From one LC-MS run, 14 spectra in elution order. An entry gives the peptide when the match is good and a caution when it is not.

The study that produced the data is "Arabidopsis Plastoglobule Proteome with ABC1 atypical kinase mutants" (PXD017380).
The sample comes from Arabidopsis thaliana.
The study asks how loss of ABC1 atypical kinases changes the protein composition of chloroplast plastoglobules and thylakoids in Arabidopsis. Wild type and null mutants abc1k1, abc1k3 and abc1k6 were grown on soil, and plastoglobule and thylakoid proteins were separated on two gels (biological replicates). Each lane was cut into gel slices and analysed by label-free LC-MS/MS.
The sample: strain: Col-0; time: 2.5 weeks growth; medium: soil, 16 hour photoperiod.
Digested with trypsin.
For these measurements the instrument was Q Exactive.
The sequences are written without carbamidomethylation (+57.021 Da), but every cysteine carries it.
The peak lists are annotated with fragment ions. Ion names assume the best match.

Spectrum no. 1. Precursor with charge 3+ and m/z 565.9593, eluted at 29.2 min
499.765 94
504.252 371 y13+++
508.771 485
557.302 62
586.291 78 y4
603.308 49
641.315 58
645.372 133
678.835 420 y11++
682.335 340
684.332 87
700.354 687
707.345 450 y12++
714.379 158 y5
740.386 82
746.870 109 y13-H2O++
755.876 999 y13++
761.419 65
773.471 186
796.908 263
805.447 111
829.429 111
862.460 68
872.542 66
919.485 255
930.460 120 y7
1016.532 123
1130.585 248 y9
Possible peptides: {"GKPGPESLTDKYFEK": "very strong, 99%"}
Calculated monoisotopic mass: 1694.8516 Da; Bonds covered: 7 of 14; Order not fixed by the main ion series: G1-K2, P5-E6, S7-L8, T9-D10, Y12-K15

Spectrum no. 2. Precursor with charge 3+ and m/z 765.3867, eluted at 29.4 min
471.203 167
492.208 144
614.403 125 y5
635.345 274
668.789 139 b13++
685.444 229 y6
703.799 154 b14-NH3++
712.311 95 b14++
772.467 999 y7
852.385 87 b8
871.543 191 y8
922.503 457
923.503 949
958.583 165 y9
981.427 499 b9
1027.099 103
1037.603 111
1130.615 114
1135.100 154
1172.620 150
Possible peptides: {"VKEDHDGAEPSGNSVSAINLVR": "strong, 90%"}
Calculated monoisotopic mass: 2293.1299 Da; Bonds covered: 7 of 21; Order not fixed by the main ion series: V1-A8, P10-N13, I18-R22

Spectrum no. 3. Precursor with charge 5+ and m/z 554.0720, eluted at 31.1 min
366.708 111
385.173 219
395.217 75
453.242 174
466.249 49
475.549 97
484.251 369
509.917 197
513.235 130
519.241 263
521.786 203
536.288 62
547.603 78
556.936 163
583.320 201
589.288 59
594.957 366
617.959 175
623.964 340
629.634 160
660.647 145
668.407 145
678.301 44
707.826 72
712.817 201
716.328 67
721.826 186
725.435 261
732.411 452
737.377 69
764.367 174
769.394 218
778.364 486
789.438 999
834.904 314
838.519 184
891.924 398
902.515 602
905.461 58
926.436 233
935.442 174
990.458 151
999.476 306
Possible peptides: no reliable match

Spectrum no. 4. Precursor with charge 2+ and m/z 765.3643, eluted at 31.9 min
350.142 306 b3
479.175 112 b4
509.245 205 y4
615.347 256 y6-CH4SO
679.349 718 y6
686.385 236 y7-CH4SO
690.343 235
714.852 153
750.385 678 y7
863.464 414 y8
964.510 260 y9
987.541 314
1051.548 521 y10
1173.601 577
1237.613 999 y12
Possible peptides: {"YEGESTLAGLM[Oxidation]QSK": "very strong, 99%"}
Calculated monoisotopic mass: 1528.7079 Da; Bonds covered: 8 of 13; Order not fixed by the main ion series: Y1-E2, G9-L10, M11-K14

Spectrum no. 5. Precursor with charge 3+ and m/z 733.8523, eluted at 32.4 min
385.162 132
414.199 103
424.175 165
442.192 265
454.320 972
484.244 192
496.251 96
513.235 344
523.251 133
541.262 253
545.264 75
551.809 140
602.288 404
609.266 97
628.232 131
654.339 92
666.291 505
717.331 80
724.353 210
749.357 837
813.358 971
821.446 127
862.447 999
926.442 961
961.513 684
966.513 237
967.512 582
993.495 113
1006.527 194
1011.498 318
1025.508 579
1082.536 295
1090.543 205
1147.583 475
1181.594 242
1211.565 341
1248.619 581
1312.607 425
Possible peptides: unidentified

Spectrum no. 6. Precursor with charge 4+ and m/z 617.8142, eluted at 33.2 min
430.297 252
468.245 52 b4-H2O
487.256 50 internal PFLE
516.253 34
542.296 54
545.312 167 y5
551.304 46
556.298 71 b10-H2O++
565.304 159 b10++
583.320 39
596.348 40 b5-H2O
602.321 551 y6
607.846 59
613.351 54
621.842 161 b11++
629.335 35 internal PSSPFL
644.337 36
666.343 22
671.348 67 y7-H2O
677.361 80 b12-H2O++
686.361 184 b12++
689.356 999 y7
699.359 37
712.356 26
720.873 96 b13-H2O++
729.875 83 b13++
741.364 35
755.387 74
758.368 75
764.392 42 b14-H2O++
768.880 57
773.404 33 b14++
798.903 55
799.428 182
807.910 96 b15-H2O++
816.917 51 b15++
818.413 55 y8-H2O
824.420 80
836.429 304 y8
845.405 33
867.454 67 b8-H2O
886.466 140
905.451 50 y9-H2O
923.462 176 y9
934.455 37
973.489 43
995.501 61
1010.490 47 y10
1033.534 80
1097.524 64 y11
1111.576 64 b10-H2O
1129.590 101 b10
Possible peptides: {"EKEVKPSSPFLESSSFSGDAALR": "strong, 90%"}
Calculated monoisotopic mass: 2467.2231 Da; Bonds covered: 9 of 22; Order not fixed by the main ion series: E1-F10, D19-R23

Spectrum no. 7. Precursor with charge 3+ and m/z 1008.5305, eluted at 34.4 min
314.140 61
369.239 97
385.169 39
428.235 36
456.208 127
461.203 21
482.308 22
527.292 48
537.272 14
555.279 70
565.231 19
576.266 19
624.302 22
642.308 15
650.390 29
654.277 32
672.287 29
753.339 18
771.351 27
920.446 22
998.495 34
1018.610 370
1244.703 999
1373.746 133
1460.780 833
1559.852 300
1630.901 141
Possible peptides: not identified

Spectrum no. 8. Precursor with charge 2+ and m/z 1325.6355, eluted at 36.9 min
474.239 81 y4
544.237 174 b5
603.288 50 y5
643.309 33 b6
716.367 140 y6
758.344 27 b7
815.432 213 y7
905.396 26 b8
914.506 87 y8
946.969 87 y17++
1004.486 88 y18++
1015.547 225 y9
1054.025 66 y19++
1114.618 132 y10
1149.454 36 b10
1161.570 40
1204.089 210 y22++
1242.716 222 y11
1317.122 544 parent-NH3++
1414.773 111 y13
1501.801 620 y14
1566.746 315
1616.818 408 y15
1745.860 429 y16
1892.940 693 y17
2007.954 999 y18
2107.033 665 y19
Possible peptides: {"NESNVVDFEDSGDKVTVVLENGQR": "very strong, 99%"}
Calculated monoisotopic mass: 2649.2518 Da; Bonds covered: 16 of 23; Order not fixed by the main ion series: N1-E2, S3-V5, G12-D13, N21-R24

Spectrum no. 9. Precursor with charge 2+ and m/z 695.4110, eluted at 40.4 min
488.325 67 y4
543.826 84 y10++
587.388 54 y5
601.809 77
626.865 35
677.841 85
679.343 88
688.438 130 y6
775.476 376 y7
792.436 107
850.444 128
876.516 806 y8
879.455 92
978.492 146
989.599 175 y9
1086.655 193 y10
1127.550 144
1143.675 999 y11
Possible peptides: {"FVGPITSTVLSLR": "very strong, 99%"}
Calculated monoisotopic mass: 1388.8028 Da; Bonds covered: 8 of 12; Order not fixed by the main ion series: F1-V2, L10-R13

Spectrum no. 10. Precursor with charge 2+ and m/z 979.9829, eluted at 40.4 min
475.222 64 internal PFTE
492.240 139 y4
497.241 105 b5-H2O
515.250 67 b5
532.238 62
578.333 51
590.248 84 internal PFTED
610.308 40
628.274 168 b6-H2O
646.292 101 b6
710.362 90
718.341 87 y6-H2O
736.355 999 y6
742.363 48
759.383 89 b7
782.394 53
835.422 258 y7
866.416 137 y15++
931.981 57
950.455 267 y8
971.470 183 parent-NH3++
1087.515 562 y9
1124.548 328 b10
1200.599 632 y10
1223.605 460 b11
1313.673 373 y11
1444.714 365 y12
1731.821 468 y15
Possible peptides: {"NIDATMILHDVPFTEDK": "very strong, 99%"}
Calculated monoisotopic mass: 1957.9455 Da; Bonds covered: 9 of 16; Order not fixed by the main ion series: N1-I2, D3-T5, P12-F13, T14-K17

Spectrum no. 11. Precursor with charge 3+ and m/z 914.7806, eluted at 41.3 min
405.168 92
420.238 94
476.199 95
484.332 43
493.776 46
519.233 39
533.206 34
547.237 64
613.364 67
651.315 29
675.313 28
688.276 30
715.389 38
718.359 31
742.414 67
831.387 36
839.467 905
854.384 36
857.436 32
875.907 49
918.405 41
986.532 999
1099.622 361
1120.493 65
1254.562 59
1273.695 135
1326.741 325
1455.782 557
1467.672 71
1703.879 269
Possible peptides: no confident match

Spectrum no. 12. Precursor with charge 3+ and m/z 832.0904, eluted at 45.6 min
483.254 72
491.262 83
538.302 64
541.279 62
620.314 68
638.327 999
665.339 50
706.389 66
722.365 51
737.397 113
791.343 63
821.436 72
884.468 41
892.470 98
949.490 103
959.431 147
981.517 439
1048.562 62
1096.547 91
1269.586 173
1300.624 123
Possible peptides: unassigned

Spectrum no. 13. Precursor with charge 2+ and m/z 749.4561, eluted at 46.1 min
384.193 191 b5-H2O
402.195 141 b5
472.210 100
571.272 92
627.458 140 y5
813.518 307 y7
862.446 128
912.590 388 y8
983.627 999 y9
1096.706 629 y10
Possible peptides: {"ASATAIAVADILLLR": "strong, 90%"}
Calculated monoisotopic mass: 1496.8926 Da; Bonds covered: 5 of 14; Order not fixed by the main ion series: A1-A5, A9-D10, I11-R15

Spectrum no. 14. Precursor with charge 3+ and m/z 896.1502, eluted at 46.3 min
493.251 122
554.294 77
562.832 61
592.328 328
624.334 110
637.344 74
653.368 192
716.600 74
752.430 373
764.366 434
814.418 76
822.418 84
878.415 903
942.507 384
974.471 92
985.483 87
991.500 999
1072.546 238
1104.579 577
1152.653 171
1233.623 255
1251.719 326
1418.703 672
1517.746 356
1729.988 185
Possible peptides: no reliable match